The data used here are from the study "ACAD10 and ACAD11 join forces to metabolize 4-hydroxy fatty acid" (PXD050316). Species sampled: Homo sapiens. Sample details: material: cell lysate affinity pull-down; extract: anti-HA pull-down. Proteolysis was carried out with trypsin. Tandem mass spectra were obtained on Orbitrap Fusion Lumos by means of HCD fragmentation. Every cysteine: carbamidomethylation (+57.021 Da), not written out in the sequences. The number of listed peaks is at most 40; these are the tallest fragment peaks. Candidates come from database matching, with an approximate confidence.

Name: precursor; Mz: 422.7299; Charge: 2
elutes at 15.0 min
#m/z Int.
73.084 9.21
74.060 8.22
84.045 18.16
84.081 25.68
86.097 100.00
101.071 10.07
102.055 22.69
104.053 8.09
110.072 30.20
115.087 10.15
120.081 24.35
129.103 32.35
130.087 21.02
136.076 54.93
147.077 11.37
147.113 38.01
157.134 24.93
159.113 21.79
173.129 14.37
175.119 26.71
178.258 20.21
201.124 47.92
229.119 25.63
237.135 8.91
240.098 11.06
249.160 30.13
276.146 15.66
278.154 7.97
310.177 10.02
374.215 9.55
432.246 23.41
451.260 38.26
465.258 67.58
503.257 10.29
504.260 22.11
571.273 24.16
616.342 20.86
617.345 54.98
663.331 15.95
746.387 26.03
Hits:
1. VEIEQAR (50%)
2. DILEQAR (5%)
Precursor neutral mass: 843.445 Da
Labelled peaks (best match): 175.119 -> y1; 374.215 -> y3; 503.257 -> y4; 616.342 -> y5; 229.119 -> b2; 201.124 -> a2; 84.045 -> imm(E-H2O); 86.097 -> imm(L/I); 101.071 -> imm(Q); 102.055 -> imm(E)